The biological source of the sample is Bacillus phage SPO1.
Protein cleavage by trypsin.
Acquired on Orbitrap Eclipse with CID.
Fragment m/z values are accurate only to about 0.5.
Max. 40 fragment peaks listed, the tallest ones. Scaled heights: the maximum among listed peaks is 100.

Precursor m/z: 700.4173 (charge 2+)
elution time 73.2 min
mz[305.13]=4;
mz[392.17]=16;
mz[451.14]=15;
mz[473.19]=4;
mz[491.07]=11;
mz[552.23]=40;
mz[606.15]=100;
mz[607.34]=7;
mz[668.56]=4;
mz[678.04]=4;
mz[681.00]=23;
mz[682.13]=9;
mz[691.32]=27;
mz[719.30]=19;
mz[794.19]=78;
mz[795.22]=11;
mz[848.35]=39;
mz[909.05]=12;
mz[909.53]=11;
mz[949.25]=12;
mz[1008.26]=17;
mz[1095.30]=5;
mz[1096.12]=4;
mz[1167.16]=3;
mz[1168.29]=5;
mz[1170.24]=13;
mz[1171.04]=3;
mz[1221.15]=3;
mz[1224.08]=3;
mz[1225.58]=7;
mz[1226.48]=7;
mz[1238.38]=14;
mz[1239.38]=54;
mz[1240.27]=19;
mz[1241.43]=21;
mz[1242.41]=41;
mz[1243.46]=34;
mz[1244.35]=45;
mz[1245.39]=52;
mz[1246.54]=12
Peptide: (tmtpro)-SVDIETK(tmtpro)
Chance of being right: 99%
Not ruled out: none found
Modifications: a TMTpro tag on the N-terminus and a TMTpro tag on K7
Chemical formula: C49[13C]14H108N10[15N]4O20
Theoretical neutral mass: 1398.8215 Da
Mass error: -1.1 ppm
Matched intensity: 54%
Bonds covered: 6 of 6
Precursor neutral mass: 1398.820 Da
Peak annotations: 392.17: b1 | 451.14: y1 | 473.19: b2-18 | 491.07: b2 | 552.23: y2 | 606.15: b3 | 607.34: b3 13C | 681.00: y3 | 682.13: y3 13C | 691.32: prec-18^2+ | 719.30: b4 | 794.19: y4 | 795.22: y4 13C | 848.35: b5 | 909.05: y5 | 949.25: b6 | 1008.26: y6